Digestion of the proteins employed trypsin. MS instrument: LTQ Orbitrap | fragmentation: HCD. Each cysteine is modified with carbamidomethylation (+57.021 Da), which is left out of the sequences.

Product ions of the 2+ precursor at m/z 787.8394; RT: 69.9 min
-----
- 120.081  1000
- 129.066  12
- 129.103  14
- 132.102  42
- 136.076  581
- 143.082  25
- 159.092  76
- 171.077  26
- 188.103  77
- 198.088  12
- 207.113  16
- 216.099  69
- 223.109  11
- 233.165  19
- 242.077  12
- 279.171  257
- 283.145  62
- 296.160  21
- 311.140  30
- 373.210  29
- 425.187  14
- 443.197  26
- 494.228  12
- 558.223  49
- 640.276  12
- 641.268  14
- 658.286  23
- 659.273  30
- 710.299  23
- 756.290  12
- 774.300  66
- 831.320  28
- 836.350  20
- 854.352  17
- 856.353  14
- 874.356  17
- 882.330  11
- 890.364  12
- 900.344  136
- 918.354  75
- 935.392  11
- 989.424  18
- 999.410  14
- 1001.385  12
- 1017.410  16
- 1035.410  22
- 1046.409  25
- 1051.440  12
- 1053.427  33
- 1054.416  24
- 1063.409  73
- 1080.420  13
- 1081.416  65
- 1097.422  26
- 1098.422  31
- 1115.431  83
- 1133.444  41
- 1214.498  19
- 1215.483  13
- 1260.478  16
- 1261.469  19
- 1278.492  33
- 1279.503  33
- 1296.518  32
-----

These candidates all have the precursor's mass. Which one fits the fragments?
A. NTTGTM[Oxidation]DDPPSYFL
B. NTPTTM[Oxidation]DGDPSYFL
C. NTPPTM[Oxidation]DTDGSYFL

C. Count the b and y ions that match: 6 for A, 6 for B and 8 for C.

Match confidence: 85%
Could also be: NTP[Oxidation]PTMDTDGSYFL (prob. 10%)
Assignments (top candidate): 132.102 y_1 | 279.171 y_2 | 216.099 b_2 | 658.286 b_6 | 874.356 b_8 | 1046.409 b_10 | 1133.444 b_11 | 1296.518 b_12 | 198.088 b_2-H2O | 494.228 b_5-NH3 | 640.276 b_6-H2O | 641.268 b_6-NH3 | 756.290 b_7-NH3 | 856.353 b_8-H2O | 1115.431 b_11-H2O | 1278.492 b_12-H2O | 188.103 a_2 | 283.145 int. YF-CO | 296.160 int. TPP | 311.140 int. YF | 443.197 int. PPTM[Oxidation] | 558.223 int. PPTM[Oxidation]D | 659.273 int. PPTM[Oxidation]DT | 120.081 imm F | 136.076 imm Y | 1279.503 b_12-H2O M+1